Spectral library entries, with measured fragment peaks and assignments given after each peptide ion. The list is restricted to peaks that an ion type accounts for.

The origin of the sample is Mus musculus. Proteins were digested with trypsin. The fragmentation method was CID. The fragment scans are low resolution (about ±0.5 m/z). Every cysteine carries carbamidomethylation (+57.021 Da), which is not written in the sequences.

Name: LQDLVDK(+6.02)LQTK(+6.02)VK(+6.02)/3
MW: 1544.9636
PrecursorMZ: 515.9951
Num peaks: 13
225.17 6 b2-NH3
242.18 16 b2
357.21 6 b3
431.78 5 y7(2+)
470.17 3 b4
487.31 4 y4
489.43 6 y8(2+)
538.95 8 y9(2+)
595.60 9 y10(2+)
644.10 15 y11-H2O(2+)
653.16 100 y11(2+)
708.40 8 y12-NH3(2+) or y12-H2O(2+)
717.15 8 y12(2+)
Estimated confidence: 99%

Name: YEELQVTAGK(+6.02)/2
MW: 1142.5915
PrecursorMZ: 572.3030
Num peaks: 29
210.20 6 y2
265.14 40 a2
281.18 10 y3
293.13 46 b2
382.23 31 y4
383.22 3 y4 isotope
422.17 22 b3
423.12 5 b3 isotope
481.26 26 y5
482.22 4 y5 isotope
535.21 13 b4
536.15 5 b4 isotope
563.46 10 prec-H2O(2+)
592.31 4 y6-NH3
609.34 29 y6
610.31 7 y6 isotope
663.33 10 b5
722.32 32 y7
723.39 11 y7 isotope
762.29 12 b6
763.32 3 b6 isotope
833.42 3 y8-H2O
851.47 100 y8
852.47 32 y8 isotope
863.41 7 b7
934.34 6 b8
980.52 7 y9
981.45 3 y9 isotope
991.38 3 b9
Estimated confidence: 99%